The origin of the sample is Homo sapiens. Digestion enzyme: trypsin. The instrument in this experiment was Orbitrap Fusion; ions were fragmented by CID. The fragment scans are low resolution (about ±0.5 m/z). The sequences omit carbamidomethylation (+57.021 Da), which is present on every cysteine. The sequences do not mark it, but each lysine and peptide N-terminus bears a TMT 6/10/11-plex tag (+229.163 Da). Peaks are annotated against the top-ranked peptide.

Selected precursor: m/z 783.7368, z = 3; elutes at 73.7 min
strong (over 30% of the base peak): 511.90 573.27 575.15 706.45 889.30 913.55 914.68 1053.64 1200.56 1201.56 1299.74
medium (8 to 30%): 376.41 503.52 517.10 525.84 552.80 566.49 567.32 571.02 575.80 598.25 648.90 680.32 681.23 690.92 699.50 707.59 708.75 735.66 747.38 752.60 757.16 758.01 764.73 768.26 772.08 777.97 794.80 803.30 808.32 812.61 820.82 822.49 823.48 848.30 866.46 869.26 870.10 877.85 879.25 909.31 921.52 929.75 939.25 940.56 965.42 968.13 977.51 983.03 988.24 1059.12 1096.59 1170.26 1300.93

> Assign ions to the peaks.
1053.64 y9+, 1200.56 y10+ +F, 1299.74 y11+ +V, 889.30 y15++, 573.27 b3+ +EVD, 913.55 b6+ +ILN, 525.84 b7++ +H, 648.90 b9++ +VF, 706.45 b10++ +D, 877.85 b13++ +DVE, 921.52 b14++ or y8-NH3+, 777.97 p-H2O+++, 914.68 b6+ 13C, 1201.56 y10+ 13C, 1300.93 y11+ 13C

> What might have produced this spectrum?
1) EVDILNHVFDDVESFVSR	0.99

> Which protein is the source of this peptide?
Epidermal growth factor receptor kinase substrate 8-like protein 1 (EPS8L1, Q8TE68), residues 257 to 274.

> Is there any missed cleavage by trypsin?
No missed cleavages.